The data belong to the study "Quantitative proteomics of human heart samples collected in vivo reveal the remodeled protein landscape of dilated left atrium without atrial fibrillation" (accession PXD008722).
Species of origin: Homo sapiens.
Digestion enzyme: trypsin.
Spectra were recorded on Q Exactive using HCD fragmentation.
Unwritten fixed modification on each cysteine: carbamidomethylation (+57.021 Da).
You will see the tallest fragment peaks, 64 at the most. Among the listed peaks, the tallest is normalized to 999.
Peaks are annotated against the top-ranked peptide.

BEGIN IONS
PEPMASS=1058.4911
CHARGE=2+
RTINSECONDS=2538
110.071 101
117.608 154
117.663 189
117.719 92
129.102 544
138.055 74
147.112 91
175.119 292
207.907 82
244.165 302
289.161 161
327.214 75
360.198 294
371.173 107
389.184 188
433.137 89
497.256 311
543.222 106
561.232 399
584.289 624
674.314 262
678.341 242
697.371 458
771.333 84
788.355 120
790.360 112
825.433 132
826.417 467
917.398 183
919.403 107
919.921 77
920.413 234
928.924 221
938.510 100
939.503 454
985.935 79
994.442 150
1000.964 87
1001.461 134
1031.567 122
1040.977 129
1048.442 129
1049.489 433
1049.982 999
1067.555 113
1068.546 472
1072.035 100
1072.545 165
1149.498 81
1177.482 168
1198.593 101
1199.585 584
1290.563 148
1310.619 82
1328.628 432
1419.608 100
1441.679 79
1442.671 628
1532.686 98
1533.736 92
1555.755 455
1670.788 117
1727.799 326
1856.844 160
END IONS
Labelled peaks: 110.071 -> immonium H | 175.119 -> y1 | 289.161 -> y2 | 360.198 -> y3 | 371.173 -> b3-H2O | 389.184 -> b3 | 433.137 -> internal MEGD | 497.256 -> y4 | 543.222 -> b5-H2O | 561.232 -> b5 | 584.289 -> y5 | 674.314 -> b6 | 697.371 -> y6 | 771.333 -> b7-NH3 | 788.355 -> b7 | 826.417 -> y7 | 917.398 -> b8 | 919.921 -> y16-H2O++ | 920.413 -> y16-NH3++ | 928.924 -> y16++ | 939.503 -> y8 | 985.935 -> y17-NH3++ | 994.442 -> y17++ | 1048.442 -> b9 | 1049.489 -> parent-H2O++ | 1049.982 -> parent-NH3++ | 1068.546 -> y9 | 1177.482 -> b10 | 1199.585 -> y10 | 1290.563 -> b11 | 1310.619 -> y11-H2O | 1328.628 -> y11 | 1419.608 -> b12 | 1442.671 -> y12 | 1532.686 -> b13 | 1555.755 -> y13 | 1670.788 -> y14 | 1727.799 -> y15 | 1856.844 -> y16
Top hit: KMEGDLNEMEIQ(deam)LSHANR
How sure: secure
Calculated monoisotopic mass: 2114.9725 Da
Mass error: -2.3 ppm
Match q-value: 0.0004
Measured neutral mass: 2114.968 Da
Order not fixed by the main ion series: none